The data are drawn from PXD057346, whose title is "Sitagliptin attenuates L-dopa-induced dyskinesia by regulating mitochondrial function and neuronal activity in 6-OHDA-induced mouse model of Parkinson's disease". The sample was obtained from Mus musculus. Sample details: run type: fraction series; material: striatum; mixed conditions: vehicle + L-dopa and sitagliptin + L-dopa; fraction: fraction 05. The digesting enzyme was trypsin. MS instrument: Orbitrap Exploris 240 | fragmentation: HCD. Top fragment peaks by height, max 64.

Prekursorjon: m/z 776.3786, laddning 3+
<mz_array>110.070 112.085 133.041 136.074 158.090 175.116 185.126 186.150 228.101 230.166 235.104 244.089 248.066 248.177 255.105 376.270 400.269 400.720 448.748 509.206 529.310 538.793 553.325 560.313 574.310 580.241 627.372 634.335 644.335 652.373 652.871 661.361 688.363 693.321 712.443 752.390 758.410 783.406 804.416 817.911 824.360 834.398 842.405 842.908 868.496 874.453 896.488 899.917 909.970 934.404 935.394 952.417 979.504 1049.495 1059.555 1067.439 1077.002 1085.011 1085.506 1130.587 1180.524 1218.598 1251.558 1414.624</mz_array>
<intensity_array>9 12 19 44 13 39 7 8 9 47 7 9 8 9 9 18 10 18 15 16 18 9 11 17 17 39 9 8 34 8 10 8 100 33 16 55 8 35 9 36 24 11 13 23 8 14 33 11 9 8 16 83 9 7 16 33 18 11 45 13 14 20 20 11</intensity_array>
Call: (tmt)-GLEDRLYALDQMIASC(cam)SR [90%]
Theoretical neutral mass: 2326.1612 Da | Precursor mass error: -20.3 ppm | Neutral mass: 2326.114 Da
Ions assigned:
| m/z | ion |
|---|---|
| 112.085 | imm. R-NH3 |
| 133.041 | imm. C(cam) |
| 136.074 | imm. Y |
| 158.090 | y1-NH3 |
| 175.116 | y1 |
| 185.126 | internal-AL |
| 230.166 | cleaved tag |
| 235.104 | internal-YA |
| 244.089 | internal-DQ |
| 248.066 | internal-SC(cam) |
| 255.105 | y4^2 |
| 400.269 | b2 |
| 400.720 | b5^2 |
| 448.748 | b6-NH3^2 |
| 509.206 | y4 |
| 529.310 | b3 |
| 538.793 | b7^2 |
| 574.310 | b8^2 |
| 580.241 | y5 |
| 644.335 | b4 |
| 688.363 | b10^2 |
| 693.321 | y6 |
| 752.390 | b11^2 |
| 783.406 | b5-NH3 |
| 817.911 | b12^2 |
| 824.360 | y7 |
| 842.405 | y14^2 |
| 842.908 | y14^2+i |
| 874.453 | b13^2 |
| 896.488 | b6-NH3 |
| 899.917 | y15^2 |
| 909.970 | b14^2 |
| 934.404 | y8-H2O |
| 935.394 | y8-NH3 |
| 952.417 | y8 |
| 1059.555 | b7-NH3 |
| 1067.439 | y9 |
| 1130.587 | b8-NH3 |
| 1180.524 | y10 |
| 1251.558 | y11 |
| 1414.624 | y12 |